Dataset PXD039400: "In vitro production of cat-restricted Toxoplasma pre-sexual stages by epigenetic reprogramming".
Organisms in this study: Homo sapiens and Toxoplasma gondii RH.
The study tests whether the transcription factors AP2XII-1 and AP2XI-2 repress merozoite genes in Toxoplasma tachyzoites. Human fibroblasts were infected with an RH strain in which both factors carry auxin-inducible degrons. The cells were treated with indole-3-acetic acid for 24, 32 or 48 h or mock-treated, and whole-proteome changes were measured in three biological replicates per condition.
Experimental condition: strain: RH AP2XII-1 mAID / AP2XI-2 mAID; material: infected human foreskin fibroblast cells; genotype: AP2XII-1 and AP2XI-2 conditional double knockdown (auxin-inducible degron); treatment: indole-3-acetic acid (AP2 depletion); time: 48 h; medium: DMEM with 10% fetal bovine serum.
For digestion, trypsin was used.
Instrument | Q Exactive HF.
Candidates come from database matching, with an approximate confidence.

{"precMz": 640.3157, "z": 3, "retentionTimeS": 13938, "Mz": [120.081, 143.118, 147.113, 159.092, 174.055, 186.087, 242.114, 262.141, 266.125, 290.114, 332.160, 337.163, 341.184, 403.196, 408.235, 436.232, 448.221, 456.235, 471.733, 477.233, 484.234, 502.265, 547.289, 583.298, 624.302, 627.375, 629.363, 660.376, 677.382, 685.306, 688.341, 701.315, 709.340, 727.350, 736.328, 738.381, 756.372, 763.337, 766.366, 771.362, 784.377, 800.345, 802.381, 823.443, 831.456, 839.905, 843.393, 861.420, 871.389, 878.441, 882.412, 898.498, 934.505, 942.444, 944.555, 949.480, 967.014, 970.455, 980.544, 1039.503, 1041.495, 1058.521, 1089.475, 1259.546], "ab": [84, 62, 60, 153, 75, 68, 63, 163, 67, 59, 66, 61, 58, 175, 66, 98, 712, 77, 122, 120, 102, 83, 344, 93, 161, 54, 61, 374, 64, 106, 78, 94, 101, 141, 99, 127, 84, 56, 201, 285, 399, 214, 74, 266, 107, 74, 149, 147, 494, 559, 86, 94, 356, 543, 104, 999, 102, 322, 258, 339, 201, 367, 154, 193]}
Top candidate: VAAGHFGSGWAW(diox)LVWDK - 90%
Mods: dioxidation on W12 | Monoisotopic mass: 1917.9162 Da | Precursor mass error: +4.7 ppm | Species: Toxoplasma gondii
Annotation: 147.113 (y1), 262.141 (y2), 448.221 (y3), 547.289 (y4), 660.376 (y5), 878.441 (y6), 949.480 (y7), 436.232 (b5), 583.298 (b6), 727.350 (b8), 784.377 (b9), 970.455 (b10), 1041.495 (b11), 861.420 (y6-NH3), 709.340 (b8-H2O), 766.366 (b9-H2O), 143.118 (a2), 408.235 (a5), 266.125 (AGH internal), 290.114 (AW(diox) internal), 332.160 (W(diox)L internal), 337.163 (AAGH internal), 403.196 (AW(diox)L internal), 502.265 (AW(diox)LV internal), 120.081 (Imm-F), 159.092 (Imm-W)